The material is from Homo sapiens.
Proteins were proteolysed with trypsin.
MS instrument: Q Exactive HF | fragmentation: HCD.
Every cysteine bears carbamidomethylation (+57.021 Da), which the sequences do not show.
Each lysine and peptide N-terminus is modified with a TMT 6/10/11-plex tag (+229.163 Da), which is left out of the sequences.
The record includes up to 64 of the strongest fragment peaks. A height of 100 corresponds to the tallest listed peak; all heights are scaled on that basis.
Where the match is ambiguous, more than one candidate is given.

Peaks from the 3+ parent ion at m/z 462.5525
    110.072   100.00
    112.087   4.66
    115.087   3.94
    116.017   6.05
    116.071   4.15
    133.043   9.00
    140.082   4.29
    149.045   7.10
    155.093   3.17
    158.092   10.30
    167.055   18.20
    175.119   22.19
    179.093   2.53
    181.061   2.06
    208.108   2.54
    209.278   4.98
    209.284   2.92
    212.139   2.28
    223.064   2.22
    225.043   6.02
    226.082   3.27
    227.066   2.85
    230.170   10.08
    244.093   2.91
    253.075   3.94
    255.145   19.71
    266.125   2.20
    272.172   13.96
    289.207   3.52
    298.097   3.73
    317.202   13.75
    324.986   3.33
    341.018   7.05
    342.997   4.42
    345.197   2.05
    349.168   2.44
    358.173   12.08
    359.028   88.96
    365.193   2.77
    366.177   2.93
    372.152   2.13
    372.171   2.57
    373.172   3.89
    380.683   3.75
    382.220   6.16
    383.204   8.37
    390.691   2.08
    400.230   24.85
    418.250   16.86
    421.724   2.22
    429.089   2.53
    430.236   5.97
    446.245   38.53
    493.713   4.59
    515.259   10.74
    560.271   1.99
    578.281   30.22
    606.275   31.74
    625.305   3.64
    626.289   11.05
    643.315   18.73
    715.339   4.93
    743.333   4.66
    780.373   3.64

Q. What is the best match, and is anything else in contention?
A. SECHQDQPR
Probability correct: 0.99

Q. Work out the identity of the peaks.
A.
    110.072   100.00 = imm. H
    112.087   4.66 = imm. R-NH3
    115.087   3.94 = none
    116.017   6.05 = none
    116.071   4.15 = none
    133.043   9.00 = imm. C(cam)
    140.082   4.29 = none
    149.045   7.10 = none
    155.093   3.17 = none
    158.092   10.30 = y1-NH3
    167.055   18.20 = none
    175.119   22.19 = y1
    179.093   2.53 = none
    181.061   2.06 = none
    208.108   2.54 = none
    209.278   4.98 = none
    209.284   2.92 = none
    212.139   2.28 = none
    223.064   2.22 = none
    225.043   6.02 = none
    226.082   3.27 = none
    227.066   2.85 = none
    230.170   10.08 = cleaved tag
    244.093   2.91 = QD internal
    253.075   3.94 = none
    255.145   19.71 = y2-NH3
    266.125   2.20 = HQ internal
    272.172   13.96 = y2
    289.207   3.52 = a1
    298.097   3.73 = CH internal
    317.202   13.75 = b1
    324.986   3.33 = none
    341.018   7.05 = none
    342.997   4.42 = none
    345.197   2.05 = none
    349.168   2.44 = none
    358.173   12.08 = none
    359.028   88.96 = none
    365.193   2.77 = none
    366.177   2.93 = none
    372.152   2.13 = QDQ internal
    372.171   2.57 = b4 2+
    373.172   3.89 = none
    380.683   3.75 = none
    382.220   6.16 = y3-H2O
    383.204   8.37 = y3-NH3
    390.691   2.08 = y6 2+
    400.230   24.85 = y3
    418.250   16.86 = a2
    421.724   2.22 = none
    429.089   2.53 = none
    430.236   5.97 = none
    446.245   38.53 = b2
    493.713   4.59 = b6 2+
    515.259   10.74 = y4
    560.271   1.99 = none
    578.281   30.22 = a3
    606.275   31.74 = b3
    625.305   3.64 = y5-H2O
    626.289   11.05 = y5-NH3
    643.315   18.73 = y5
    715.339   4.93 = a4
    743.333   4.66 = b4
    780.373   3.64 = y6

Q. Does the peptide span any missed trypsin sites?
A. No, none.

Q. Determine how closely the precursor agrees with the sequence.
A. Theory gives m/z 462.5525; the error is then 0.0 ppm.

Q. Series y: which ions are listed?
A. y1, y2, y3, y4, y5 and y6.

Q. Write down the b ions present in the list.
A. b1, b2, b3, b4 and b6.